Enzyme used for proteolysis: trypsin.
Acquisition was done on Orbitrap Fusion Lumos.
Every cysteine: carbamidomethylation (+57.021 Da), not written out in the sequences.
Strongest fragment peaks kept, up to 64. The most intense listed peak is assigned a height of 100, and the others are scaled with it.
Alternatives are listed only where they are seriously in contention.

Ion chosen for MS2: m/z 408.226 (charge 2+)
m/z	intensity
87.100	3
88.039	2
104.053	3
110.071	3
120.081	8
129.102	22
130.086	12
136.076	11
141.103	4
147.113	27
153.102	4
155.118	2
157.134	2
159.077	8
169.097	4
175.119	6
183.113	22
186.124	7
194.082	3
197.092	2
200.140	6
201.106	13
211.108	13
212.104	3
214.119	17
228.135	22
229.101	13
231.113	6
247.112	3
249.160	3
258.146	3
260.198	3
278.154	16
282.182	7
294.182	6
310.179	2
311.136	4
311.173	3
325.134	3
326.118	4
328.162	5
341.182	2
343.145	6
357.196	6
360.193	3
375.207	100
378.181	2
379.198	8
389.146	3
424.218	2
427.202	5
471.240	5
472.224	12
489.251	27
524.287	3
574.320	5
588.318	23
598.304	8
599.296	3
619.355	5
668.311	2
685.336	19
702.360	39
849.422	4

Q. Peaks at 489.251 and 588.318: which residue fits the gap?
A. The separation is 99.067, consistent with valine (V) at residue mass 99.068.

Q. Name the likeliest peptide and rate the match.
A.
1. LNVNPMK 99%

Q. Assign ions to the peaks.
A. {"imm(M)": 104.053, "y1-H2O": 129.102, "y1-NH3": 130.086, "y1": 147.113, "NV-CO internal": 186.124, "a2": 200.140, "PM-CO internal": 201.106, "b2-NH3": 211.108, "NP internal": 212.104, "NV internal": 214.119, "b2": 228.135, "PM internal": 229.101, "y2": 278.154, "b3-NH3": 310.179, "VNP internal": 311.173, "NVN internal": 328.162, "NPM internal": 343.145, "y3-H2O": 357.196, "y3": 375.207, "b4-NH3": 424.218, "y4-H2O": 471.240, "y4-NH3": 472.224, "y4": 489.251, "y5": 588.318, "y6-NH3": 685.336, "y6": 702.360}

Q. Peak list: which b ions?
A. b2.

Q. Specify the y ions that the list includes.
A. y1, y2, y3, y4, y5 and y6.

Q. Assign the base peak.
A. m/z 375.207 is labelled y3, which refers to the last 3 residues (PMK), charge 1+.

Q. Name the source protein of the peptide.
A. Malate dehydrogenase (g.23219, A0A1B6G9E7, Cuerna arida), residues 125 to 131.